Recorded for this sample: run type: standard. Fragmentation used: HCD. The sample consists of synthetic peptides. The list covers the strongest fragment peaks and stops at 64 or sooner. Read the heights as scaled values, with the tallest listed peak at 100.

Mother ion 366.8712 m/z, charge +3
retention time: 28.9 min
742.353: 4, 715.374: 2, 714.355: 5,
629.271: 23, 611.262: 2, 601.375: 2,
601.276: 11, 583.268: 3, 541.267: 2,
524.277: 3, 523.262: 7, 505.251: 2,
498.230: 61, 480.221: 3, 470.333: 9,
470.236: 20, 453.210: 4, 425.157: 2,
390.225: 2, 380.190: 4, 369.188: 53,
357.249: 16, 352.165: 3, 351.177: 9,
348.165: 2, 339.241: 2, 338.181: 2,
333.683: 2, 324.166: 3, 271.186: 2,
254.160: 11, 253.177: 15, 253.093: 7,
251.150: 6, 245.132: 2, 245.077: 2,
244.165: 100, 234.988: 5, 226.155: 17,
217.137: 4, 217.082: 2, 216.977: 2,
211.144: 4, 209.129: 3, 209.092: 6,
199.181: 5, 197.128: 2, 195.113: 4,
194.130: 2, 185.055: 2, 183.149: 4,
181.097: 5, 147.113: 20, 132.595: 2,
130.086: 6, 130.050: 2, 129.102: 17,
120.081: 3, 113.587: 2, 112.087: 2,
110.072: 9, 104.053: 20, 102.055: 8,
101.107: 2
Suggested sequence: RPDEMLLPK
Probability correct: 0.99
Formula: C48H83N13O14S
Peak labels:
101.11	K immonium
102.06	E immonium
104.05	M immonium
112.09	R-NH3 immonium
129.10	y1-H2O
130.09	y1-NH3
147.11	y1
183.15	internal-LP-CO
211.14	internal-LP
217.08	internal-DE-CO
217.14	internal-ML-CO
226.16	y2-H2O
244.17	y2
245.08	internal-DE
245.13	internal-ML
254.16	b2
339.24	y3-H2O
351.18	b3-H2O
352.17	b3-NH3
357.25	y3
369.19	b3
470.24	a4
470.33	y4
480.22	b4-H2O
498.23	b4
601.28	a5
601.38	y5
611.26	b5-H2O
629.27	b5
742.35	b6